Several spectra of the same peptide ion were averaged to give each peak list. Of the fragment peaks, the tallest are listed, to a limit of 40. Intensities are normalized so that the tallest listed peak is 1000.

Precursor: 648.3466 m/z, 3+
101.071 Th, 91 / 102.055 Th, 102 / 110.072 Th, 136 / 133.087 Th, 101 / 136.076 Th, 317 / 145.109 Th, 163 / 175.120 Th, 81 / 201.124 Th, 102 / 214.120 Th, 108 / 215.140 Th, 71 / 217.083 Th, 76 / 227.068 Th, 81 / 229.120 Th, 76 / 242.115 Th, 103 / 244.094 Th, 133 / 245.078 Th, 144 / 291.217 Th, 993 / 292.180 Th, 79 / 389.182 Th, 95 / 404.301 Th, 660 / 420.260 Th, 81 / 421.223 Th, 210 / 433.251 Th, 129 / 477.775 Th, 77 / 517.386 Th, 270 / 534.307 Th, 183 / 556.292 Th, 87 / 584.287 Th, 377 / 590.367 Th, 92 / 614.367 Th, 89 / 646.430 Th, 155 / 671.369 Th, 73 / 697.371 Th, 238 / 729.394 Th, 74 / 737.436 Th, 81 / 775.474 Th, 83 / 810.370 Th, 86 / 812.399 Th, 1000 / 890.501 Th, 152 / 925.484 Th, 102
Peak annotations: y1 291.217, y2 404.301, y3 517.386, y4 646.430, y5 775.474, y6 890.501, b1 292.180, b2 421.223, b3 584.287, b4 697.371, b5 812.399, b6 925.484, a3 556.292, LD-CO internal 201.124, DE-CO internal 217.083, DE-H2O internal 227.068, LD internal 229.120, QD internal 244.094, DE internal 245.078, immonium Q 101.071, immonium E 102.055, immonium Y 136.076, intact tag 145.109
Candidate peptides:
  [+144.1021]-FEYLDIQDEELLK[+144.1021] 0.99
Modified residues: an iTRAQ 4-plex tag on the N-terminus and an iTRAQ 4-plex tag on K13; Calculated monoisotopic mass: 1942.0179 Da; Matched intensity: 77%; Bond coverage: 12 of 12

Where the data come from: The sample originates from Plasmodium falciparum. Precursors were fragmented using HCD.